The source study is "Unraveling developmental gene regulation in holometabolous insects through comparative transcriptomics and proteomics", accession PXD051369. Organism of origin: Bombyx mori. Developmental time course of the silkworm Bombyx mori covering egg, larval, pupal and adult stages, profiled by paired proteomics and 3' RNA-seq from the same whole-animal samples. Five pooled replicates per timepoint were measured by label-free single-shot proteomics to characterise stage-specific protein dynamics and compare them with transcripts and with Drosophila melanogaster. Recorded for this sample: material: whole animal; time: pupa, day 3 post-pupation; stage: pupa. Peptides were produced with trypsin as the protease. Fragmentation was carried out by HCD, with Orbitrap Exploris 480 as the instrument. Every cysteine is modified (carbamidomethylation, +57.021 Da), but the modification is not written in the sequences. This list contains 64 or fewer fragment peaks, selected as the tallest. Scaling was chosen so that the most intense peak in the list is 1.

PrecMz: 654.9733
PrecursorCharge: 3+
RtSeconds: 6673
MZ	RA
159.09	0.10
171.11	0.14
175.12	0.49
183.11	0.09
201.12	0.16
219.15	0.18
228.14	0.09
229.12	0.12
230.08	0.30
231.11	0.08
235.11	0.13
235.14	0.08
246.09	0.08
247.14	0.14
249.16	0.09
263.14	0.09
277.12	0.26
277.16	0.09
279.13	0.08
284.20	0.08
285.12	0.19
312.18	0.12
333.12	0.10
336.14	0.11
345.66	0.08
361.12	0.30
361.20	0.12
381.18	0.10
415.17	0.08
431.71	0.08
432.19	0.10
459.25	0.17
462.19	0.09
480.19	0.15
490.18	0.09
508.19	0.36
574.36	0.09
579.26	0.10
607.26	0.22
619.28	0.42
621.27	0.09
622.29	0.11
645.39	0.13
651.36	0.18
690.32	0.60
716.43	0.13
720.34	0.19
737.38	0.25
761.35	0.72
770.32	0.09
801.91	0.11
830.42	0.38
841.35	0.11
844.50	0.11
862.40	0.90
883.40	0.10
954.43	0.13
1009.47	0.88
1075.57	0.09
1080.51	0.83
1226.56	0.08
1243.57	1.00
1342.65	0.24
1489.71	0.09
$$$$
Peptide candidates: {"IN(deam)GGMFVYAFTAACFHR": 0.95}
Mods: deamidation on N2
Theoretical neutral mass: 1961.8917 Da
Precursor error: +3.3 ppm
Matched intensity: 67%
Bonds covered: 13 of 16
Stretches of unproven order: I1-N2, G3-M5
Peak identities: y1 = 175.12 | a2 = 201.12 | internal FV-CO = 219.15 | b2 = 229.12 | internal N(deam)GG = 230.08 | internal YA = 235.11 | internal VY-CO = 235.14 | internal GGM = 246.09 | internal FV = 247.14 | internal VY = 263.14 | y2 = 312.18 | internal GMF = 336.14 | y5^2 = 345.66 | internal N(deam)GGM = 361.12 | y6^2 = 381.18 | y7^2 = 431.71 | y3 = 459.25 | y4 = 619.28 | b6 = 621.27 | y10^2 = 622.29 | y5 = 690.32 | b7 = 720.34 | y6 = 761.35 | y7 = 862.40 | b8 = 883.40 | b9 = 954.43 | y8 = 1009.47 | y9 = 1080.51 | y10 = 1243.57 | y11 = 1342.65 | y12 = 1489.71